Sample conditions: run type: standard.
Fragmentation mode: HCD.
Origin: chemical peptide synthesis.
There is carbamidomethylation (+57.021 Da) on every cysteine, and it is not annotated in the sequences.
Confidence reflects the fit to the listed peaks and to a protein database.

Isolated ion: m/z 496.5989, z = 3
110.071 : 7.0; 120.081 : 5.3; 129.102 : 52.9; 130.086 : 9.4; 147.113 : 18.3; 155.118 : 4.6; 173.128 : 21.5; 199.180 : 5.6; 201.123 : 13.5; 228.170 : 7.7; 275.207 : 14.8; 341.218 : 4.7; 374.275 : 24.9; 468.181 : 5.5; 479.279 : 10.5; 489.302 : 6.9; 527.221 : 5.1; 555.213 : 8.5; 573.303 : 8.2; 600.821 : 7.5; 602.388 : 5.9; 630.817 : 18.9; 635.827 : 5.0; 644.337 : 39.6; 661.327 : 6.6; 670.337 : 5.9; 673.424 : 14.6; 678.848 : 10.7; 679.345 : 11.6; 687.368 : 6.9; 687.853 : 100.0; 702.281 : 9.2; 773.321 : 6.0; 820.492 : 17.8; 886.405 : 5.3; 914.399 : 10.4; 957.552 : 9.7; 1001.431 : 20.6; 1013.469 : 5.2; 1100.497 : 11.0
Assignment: LSSNEHFALDVKK [very strong, 99%]
Modified residues: none; Chemical formula: C66H106N18O21; Theoretical neutral mass: 1486.7780 Da; Stretches of unproven order: N4-E5
Labelled peaks: 110.071 (H immonium), 120.081 (F immonium), 129.102 (y1-H2O+), 130.086 (y1-NH3+), 147.113 (y1+), 173.128 (a2+), 201.123 (b2+), 228.170 (int VK), 275.207 (y2+), 374.275 (y3+), 468.181 (int SNEH), 479.279 (y8++), 489.302 (y4+), 600.821 (y10++), 602.388 (y5+), 635.827 (y11-NH3++), 644.337 (y11++), 673.424 (y6+), 678.848 (y12-H2O++), 679.345 (y12-NH3++), 687.853 (y12++), 820.492 (y7+), 886.405 (b8+), 957.552 (y8+)